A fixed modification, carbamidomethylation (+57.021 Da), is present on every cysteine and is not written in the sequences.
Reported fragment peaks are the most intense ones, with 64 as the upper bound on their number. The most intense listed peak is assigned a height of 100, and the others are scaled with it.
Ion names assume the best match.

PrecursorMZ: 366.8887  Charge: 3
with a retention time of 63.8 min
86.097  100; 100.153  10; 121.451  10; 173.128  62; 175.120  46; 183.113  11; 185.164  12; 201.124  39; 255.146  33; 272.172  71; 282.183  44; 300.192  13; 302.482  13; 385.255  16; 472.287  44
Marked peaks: [(175.12, "y(1)+"), (272.17, "y(2)+"), (385.26, "y(3)+"), (472.29, "y(4)+"), (201.12, "b(2)+"), (300.19, "b(3)+"), (255.15, "y(2)-NH3+"), (183.11, "b(2)-H2O+"), (282.18, "b(3)-H2O+"), (173.13, "a(2)+"), (86.10, "L/I immonium")]
First choice: VTVIDVSLPR
Match confidence: very high, 99%
Modified residues: none | Chemical formula: C49H87N13O15 | Mass error: -0.2 ppm | Matched intensity: 91% | Bond coverage: 6 of 9 | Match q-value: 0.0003 | Measured neutral mass: 1097.644 Da | Residues whose order the peaks leave open: V1-T2, I4-V6

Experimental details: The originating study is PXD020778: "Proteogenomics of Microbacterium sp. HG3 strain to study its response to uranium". This one is from Microbacterium sp. Recorded for this sample: strain: HG3. Digestion protease: trypsin. The instrument used was Q Exactive HF.